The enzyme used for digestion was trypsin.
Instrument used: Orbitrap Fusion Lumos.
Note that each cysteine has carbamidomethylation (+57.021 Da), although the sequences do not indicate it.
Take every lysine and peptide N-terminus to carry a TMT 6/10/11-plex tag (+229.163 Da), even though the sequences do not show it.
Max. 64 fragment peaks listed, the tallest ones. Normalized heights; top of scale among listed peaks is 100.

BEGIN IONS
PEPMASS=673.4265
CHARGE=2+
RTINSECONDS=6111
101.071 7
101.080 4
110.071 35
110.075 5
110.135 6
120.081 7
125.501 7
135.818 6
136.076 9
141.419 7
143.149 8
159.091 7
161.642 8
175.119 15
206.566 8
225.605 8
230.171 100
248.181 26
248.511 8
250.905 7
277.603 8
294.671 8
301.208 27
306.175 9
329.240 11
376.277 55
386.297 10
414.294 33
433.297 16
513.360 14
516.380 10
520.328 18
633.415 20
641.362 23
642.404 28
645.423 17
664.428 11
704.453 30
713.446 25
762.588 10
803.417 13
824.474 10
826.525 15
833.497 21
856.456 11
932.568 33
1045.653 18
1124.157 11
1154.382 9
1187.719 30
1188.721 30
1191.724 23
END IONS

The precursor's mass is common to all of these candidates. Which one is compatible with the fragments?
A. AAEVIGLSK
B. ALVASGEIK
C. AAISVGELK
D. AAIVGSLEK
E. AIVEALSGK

E fits best. Looking at matched b and y ions, we get 5 for A, 7 for B, 3 for C, 3 for D and 14 for E.

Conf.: very high, 99%
Assignments: 376.277: y_1 | 433.297: y_2 | 520.328: y_3 | 633.415: y_4 | 704.453: y_5 | 833.497: y_6 | 932.568: y_7 | 1045.653: y_8 | 301.208: b_1 | 414.294: b_2 | 513.360: b_3 | 642.404: b_4 | 713.446: b_5 | 826.525: b_6 | 386.297: a_2 | 664.428: p-18^2+ | 230.171: cleaved tag